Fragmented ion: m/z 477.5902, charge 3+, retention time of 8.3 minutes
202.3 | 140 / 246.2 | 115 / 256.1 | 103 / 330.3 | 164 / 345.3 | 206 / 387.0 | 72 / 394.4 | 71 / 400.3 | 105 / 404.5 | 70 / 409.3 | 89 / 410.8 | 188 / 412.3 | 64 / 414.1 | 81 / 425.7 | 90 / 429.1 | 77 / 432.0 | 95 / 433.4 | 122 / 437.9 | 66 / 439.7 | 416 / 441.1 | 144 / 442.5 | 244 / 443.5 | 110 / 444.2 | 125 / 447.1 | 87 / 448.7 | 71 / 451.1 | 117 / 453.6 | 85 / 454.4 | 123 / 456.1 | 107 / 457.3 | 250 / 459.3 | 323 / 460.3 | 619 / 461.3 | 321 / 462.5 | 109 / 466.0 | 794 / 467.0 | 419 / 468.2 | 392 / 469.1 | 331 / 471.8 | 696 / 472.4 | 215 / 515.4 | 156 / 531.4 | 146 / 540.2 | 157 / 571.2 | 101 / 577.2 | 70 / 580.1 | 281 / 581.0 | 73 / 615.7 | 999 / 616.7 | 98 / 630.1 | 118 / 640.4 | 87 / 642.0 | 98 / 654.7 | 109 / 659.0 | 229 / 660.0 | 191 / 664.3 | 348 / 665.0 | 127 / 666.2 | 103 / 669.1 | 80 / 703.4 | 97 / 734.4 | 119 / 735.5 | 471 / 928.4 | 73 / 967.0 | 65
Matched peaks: 246.2 -> y2 +AR; 345.3 -> y3 +V; 460.3 -> y4 +D; 531.4 -> y5 +A; 580.1 -> y10++; 387.0 -> y10+++; 615.7 -> y11++ +A; 659.0 -> y12++ +S; 439.7 -> y12+++; 451.1 -> b8++; 515.4 -> b5 or y9++; 471.8 -> precursor-H2O+++
Putative peptide: NSAEIKKEADVAR (99%)
PTMs: none
Chemical formula: C59H103N19O22
Error: -2.6 ppm
Matched intensity: 33%
Cleavages seen: 7 of 12
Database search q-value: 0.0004
Protein: Flotillin family protein (CPZ25_002940, A0A4P9C4R4)
Protein positions: 202-214
Protein's organism: Eubacterium maltosivorans

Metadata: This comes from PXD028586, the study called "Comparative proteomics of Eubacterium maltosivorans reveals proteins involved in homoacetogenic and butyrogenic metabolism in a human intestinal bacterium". organism=Eubacterium maltosivorans. Sample details: material: cells; time: late exponential phase. Protease for the digest: trypsin. Acquired on LTQ Orbitrap with CID. MS2 resolution: low (0.5 m/z tolerance).